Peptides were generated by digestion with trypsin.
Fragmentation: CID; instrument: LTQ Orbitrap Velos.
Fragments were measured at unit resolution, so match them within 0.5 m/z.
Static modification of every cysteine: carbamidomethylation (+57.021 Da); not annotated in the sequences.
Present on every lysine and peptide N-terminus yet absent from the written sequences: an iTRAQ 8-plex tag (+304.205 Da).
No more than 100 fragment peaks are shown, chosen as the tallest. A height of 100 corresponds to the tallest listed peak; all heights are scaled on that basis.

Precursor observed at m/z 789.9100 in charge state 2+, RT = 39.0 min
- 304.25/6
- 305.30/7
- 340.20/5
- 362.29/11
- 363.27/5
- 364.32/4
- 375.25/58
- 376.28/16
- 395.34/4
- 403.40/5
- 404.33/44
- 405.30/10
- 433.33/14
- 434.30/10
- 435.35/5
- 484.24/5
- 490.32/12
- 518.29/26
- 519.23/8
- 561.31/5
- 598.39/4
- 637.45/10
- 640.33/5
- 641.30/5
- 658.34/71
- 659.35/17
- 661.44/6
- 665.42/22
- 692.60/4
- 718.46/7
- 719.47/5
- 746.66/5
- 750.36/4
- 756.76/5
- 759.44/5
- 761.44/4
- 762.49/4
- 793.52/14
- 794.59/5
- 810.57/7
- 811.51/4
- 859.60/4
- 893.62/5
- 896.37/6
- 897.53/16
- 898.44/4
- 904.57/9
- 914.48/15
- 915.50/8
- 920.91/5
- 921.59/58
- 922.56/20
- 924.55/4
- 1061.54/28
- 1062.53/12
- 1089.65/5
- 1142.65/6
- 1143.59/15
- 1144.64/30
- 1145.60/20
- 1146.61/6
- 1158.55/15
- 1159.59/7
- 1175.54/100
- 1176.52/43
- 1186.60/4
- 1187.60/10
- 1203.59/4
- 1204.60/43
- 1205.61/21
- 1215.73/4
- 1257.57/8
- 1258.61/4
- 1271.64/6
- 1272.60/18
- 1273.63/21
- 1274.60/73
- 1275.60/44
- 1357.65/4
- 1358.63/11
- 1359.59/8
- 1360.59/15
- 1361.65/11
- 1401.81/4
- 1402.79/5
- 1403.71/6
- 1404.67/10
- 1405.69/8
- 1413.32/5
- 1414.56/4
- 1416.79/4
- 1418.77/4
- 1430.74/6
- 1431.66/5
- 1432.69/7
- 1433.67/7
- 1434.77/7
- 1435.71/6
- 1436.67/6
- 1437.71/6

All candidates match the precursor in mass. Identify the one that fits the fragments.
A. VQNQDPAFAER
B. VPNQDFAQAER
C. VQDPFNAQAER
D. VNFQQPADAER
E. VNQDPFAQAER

Best fit: D
Matches (b and y ions) = 8 for A, 7 for B, 7 for C, 17 for D and 10 for E.

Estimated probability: 0.99
Ion assignments: 1175.54 = y10; 658.34 = y6; 375.25 = y3; 921.59 = b5; 404.33 = b1; 1176.52 = y10 M+1; 1204.60 = b8; 1061.54 = y9; 518.29 = b2; 665.42 = b3; 1205.61 = b8 M+1; 922.56 = b5 M+1; 659.35 = y6 M+1; 914.48 = y8; 1158.55 = y10-NH3; 793.52 = b4; 1062.53 = y9 M+1; 490.32 = a2 or y4; 1404.67 = b10; 405.30 = b1 M+1; 637.45 = a3; 1187.60 = b8-NH3; 904.57 = b5-NH3; 915.50 = y8 M+1; 519.23 = b2 M+1; 1405.69 = b10 M+1; 1159.59 = y10-NH3 M+1; 304.25 = y2; 896.37 = y8-H2O; 561.31 = y5; 641.30 = y6-NH3; 794.59 = b4 M+1; 640.33 = y6-H2O; 1089.65 = b7; 1186.60 = b8-H2O